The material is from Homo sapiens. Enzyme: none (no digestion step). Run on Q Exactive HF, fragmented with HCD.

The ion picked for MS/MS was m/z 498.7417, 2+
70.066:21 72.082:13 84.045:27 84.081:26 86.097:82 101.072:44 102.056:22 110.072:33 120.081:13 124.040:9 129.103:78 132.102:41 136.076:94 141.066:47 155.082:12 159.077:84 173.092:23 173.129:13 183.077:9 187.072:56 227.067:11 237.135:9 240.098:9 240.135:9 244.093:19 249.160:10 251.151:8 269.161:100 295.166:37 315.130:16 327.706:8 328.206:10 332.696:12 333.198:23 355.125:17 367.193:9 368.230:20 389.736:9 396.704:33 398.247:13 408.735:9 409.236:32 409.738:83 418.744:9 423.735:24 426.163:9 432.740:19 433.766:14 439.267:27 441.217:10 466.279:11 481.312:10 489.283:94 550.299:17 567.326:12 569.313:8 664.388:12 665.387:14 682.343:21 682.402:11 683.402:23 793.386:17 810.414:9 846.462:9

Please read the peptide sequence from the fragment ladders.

Precursor at m/z 498.7417 and 2+, hence neutral mass 995.469 Da.

Start at 19.018 (water plus a proton) and follow the y series from the C-terminus:
y1 132.102: +113.084 = L/I
y2 269.161: +137.059 = H
y3 368.230: +99.069 = V
y4 439.267: +71.037 = A
y5 567.326: +128.059 = Q
y7 810.414: +243.088 = a gap (could be D + Q, or E + N, or G + W, in either order)
Gap from the last y ion to MH+: 186.06 = a gap (could be W, or A + D, or E + G, in either order)

Beginning at a proton (1.007), read the b ions from the N-terminus:
b? 187.072: +186.065 = a gap (could be W, or A + D, or E + G, in either order)
b? 315.130: +128.058 = Q

Across the two ladders, b 315.130 to the complement of y 567.326: 115.03 = D

Putting the steps together: {186.065}QDQAVHL. This is not a full sequence. Any L could be I.

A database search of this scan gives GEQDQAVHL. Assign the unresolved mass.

- GE: calculated 186.064, observed 186.065
Peptide mass: 995.467 Da (calculated).

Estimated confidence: 99%
Peak assignments:
ion	m/z
y1	132.102
y2	269.161
y3	368.230
y4	439.267
y5	567.326
y7	810.414
b2	187.072
b3	315.130
y2-H2O	251.151
y5-NH3	550.299
y7-NH3	793.386
y7-H2O++	396.704
a2	159.077
Imm-V	72.082
Imm-E-H2O	84.045
Imm-L/I	86.097
Imm-Q	101.072
Imm-E	102.056
Imm-H	110.072